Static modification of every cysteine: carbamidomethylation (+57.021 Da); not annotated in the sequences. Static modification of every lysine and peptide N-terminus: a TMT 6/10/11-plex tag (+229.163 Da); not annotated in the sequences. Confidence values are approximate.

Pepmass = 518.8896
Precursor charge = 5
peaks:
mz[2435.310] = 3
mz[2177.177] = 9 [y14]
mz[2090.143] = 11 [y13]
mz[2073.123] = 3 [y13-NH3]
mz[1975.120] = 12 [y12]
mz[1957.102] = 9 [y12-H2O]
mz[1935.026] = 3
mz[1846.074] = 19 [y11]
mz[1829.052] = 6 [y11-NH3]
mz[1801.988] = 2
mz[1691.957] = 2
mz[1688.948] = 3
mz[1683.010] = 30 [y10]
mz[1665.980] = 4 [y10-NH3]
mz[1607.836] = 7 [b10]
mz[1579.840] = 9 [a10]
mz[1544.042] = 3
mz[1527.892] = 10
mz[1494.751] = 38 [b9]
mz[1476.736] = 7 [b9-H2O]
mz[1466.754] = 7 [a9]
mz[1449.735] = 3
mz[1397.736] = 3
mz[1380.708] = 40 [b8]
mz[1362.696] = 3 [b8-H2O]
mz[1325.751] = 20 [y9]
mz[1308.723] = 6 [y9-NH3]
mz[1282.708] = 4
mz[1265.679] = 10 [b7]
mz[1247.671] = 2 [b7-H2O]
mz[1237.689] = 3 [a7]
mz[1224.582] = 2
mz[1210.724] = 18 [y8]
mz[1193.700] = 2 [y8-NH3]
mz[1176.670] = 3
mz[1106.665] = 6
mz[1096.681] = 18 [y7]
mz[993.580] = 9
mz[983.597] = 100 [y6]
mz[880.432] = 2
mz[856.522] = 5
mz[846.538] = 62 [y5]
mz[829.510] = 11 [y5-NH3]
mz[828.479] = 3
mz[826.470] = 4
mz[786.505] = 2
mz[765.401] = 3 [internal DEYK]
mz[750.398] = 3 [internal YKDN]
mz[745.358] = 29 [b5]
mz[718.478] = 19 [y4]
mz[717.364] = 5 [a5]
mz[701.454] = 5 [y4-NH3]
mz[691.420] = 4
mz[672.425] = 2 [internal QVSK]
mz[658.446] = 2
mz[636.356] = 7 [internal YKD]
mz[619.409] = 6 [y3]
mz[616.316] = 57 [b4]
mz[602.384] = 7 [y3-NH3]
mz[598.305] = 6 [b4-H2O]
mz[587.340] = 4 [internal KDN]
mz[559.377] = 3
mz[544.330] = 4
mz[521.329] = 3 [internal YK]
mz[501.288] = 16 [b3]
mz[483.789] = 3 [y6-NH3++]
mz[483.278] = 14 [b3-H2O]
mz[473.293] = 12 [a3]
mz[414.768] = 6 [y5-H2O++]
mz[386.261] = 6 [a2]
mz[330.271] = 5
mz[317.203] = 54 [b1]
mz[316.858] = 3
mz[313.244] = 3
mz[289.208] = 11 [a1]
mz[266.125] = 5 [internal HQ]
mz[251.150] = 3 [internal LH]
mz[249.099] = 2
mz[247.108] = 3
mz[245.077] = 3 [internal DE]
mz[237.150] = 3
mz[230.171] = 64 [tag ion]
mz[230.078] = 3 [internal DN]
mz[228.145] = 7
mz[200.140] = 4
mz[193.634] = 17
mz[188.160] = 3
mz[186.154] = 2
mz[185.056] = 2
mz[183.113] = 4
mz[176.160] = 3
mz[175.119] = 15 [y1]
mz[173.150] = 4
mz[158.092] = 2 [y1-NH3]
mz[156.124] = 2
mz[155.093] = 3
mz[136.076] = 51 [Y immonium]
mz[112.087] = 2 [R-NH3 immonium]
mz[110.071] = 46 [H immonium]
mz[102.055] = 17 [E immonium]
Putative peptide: SPSDEYKDNLHQVSKR
Est. probability: 0.99
Modified residues: only the fixed ones
Molecular formula: C104[13C]12H187N28[15N]3O35
Theoretical neutral mass: 2589.4119 Da
Bonds covered: 14 of 15
Species: Homo sapiens

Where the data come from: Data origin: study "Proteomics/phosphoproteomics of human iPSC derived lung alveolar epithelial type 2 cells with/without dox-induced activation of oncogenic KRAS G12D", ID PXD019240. The sample was taken from Homo sapiens. Conditions of this sample: strain: iPSC line with NKX2-1 GFP and SFTPC tdTomato reporters; material: iPSC-derived alveolar epithelial type 2 cells; genotype: doxycycline-inducible KRAS G12D in AAVS1; extract: whole proteome; tmt mix: doxycycline vs vehicle. The enzyme used for digestion was trypsin. Recorded on Q Exactive HF-X. The software merged each recognised isotope cluster into one peak at charge 1.